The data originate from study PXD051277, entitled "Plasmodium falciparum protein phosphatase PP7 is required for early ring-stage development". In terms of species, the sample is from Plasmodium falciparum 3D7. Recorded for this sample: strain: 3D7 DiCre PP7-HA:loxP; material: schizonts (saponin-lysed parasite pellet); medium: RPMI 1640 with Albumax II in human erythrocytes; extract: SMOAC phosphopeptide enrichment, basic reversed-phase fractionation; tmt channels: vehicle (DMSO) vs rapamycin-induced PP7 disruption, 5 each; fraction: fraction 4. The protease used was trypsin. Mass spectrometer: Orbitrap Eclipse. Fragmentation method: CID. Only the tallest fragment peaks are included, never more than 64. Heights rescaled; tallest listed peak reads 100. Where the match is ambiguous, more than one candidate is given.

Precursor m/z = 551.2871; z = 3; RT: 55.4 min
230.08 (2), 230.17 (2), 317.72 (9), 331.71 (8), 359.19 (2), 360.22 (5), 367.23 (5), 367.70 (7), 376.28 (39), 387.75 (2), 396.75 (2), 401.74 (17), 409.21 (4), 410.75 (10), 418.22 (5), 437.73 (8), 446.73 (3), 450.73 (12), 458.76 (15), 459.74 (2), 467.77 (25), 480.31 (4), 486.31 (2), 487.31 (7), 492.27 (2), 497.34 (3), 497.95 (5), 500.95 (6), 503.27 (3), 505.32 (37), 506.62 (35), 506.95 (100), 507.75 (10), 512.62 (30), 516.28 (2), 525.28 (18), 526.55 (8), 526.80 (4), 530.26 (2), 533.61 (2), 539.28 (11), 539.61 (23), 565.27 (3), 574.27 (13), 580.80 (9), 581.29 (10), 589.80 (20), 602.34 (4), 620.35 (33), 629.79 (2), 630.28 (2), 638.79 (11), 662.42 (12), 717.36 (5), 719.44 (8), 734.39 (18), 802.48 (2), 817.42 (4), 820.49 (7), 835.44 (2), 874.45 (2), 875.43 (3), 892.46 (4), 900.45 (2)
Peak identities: 230.08 internal ND, 230.17 cleaved tag, 331.71 b4-H3PO4 2+, 359.19 y4-NH3 2+, 360.22 b5-H3PO4 2+, 367.23 b1, 367.70 y4 2+, 376.28 y1, 409.21 b5 2+, 410.75 b6-H3PO4 2+, 418.22 y5 2+, 437.73 y6-H2O 2+, 446.73 y6 2+, 450.73 b6-H2O 2+, 459.74 b6 2+, 467.77 b7-H3PO4 2+, 480.31 b2, 487.31 y2-H2O, 503.27 y7 2+, 505.32 y2, 507.75 b7-H2O 2+, 525.28 b8-H3PO4 2+, 565.27 b8-H2O 2+, 574.27 b8 2+, 589.80 b9-H3PO4 2+, 602.34 y3-H2O, 620.35 y3, 629.79 b9-H2O 2+, 630.28 b9-NH3 2+, 638.79 b9 2+, 662.42 b4-H3PO4, 717.36 y4-NH3, 719.44 b5-H3PO4, 734.39 y4, 817.42 b5, 820.49 b6-H3PO4, 835.44 y5, 874.45 y6-H2O, 875.43 y6-NH3, 892.46 y6, 900.45 b6-H2O
Peptide call: [TMT6plex]-HLS[Phospho]LGTNDEK[TMT6plex] 99%
Modified residues: a TMT 6/10/11-plex tag on the N-terminus, phosphorylation on S3 and a TMT 6/10/11-plex tag on K10 | Explained intensity: 55% | Backbone bonds with an ion: 9 of 9 | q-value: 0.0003 | Organism: Plasmodium falciparum